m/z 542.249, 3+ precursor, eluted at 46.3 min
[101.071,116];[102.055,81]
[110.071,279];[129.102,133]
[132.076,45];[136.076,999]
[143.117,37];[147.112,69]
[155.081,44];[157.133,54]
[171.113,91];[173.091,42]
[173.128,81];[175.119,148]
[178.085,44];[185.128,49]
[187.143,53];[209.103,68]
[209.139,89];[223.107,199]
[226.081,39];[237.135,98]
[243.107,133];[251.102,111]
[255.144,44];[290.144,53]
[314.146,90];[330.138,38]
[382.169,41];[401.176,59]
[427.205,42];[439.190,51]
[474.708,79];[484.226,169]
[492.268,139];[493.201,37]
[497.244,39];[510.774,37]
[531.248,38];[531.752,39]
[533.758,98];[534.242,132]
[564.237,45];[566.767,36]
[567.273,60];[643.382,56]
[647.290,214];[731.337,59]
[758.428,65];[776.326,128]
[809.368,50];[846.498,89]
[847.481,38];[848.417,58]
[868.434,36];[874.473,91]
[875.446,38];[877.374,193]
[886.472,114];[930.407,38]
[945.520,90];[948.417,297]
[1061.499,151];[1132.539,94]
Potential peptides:
#1 YSNQALATEYGHDR (0.99)
Modified residues: none; Bonds covered: 12 of 13; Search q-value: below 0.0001; Neutral mass: 1623.725 Da
Assignments: y1 (175.119); y2 (290.144); y3 (427.205); y4 (484.226); y5 (647.290); y6 (776.326); y7 (877.374); y7++ (439.190); y8 (948.417); y8++ (474.708); y9 (1061.499); y9++ (531.248); y10 (1132.539); y10++ (566.767); y13++ (731.337); b2 (251.102); b4 (493.201); b5 (564.237); y8-H2O (930.407); a2 (223.107); internal AT-H2O (155.081); internal AL-CO (157.133); internal AT (173.091); internal AL (185.128); internal NQ (243.107); internal NQA (314.146); internal SNQ (330.138); internal SNQA (401.176); immonium Q (101.071); immonium E (102.055); immonium H (110.071); immonium Y (136.076); y9++ iso1 (531.752)

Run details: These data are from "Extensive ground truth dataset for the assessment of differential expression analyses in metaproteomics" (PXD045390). The proteins underwent trypsin digestion. Measured on Orbitrap Exploris 480 (HCD).